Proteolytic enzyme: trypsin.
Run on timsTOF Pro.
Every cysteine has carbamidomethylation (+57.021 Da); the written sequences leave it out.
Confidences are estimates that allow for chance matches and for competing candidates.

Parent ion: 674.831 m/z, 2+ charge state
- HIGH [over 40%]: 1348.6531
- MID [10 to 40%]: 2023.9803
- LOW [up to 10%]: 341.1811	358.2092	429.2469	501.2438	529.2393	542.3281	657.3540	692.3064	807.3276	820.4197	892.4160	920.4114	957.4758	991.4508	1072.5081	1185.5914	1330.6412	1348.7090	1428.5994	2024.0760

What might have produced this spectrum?
YIDHYDIAPNK - high

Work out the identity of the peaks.
1348.6531: precursor
991.4508: b8
1072.5081: y9
807.3276: b6
920.4114: b7
820.4197: y7
358.2092: y3
957.4758: y8
1185.5914: y10
692.3064: b5
542.3281: y5
529.2393: b4
657.3540: y6
501.2438: a4
341.1811: y3-17
892.4160: a7
429.2469: y4

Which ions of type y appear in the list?
y3, y4, y5, y6, y7, y8, y9 and y10.

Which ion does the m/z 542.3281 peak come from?
Identity of m/z 542.3281: y5 - the last 5 residues (IAPNK), charge 1+.